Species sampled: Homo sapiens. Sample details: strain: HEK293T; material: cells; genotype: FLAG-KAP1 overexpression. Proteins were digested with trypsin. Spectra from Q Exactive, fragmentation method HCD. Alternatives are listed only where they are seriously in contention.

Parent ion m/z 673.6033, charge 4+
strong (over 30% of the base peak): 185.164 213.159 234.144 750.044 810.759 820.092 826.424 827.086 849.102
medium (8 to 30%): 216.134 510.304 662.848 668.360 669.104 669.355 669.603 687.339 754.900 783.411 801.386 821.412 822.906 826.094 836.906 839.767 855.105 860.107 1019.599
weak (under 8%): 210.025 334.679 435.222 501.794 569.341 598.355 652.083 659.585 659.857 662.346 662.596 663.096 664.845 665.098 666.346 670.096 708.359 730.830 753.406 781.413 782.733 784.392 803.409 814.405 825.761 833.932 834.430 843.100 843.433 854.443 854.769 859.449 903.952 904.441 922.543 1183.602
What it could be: unidentified